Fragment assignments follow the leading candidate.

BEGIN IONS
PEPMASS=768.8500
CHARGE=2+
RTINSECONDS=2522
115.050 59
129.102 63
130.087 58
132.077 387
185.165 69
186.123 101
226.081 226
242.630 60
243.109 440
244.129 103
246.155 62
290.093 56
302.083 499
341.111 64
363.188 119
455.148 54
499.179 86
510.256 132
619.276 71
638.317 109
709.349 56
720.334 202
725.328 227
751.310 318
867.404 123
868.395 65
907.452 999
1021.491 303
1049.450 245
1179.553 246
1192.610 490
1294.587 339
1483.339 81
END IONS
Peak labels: 363.19 is y3, 510.26 is y4, 638.32 is y5, 709.35 is y6, 907.45 is y8, 1021.49 is y9, 1179.55 is y11, 1294.59 is y12, 243.11 is b2, 129.10 is y1-18, 130.09 is y1-17, 226.08 is b2-17, 341.11 is b3-17, 499.18 is b5-17
Best hit: NQDGTNPTAQFSEK (0.99)
Chemical formula: C63H97N19O26 | Intensity explained: 50% | Backbone bonds with an ion: 8 of 13 | Source protein: DUF5640 domain-containing protein (BSQ49_12200, A0A3Q8CYH9) | Position in protein: 45-58 | Neutral mass: 1535.685 Da | Residues the ladder does not order: N1-Q2, G4-T5, P7-T8, S12-K14

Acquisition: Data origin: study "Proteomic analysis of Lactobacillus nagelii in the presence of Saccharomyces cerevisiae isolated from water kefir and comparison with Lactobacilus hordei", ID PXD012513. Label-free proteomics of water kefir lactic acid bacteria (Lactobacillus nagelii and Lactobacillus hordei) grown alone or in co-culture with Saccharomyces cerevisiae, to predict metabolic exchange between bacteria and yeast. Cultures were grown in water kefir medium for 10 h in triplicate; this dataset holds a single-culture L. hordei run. The sample: organism: Liquorilactobacillus hordei; strain: TMW 1.1822; material: whole culture cells; treatment: none (single culture); time: 10 hour; medium: water kefir medium. The proteins underwent trypsin digestion. The spectra come from Q Exactive HF, and fragmentation was by HCD.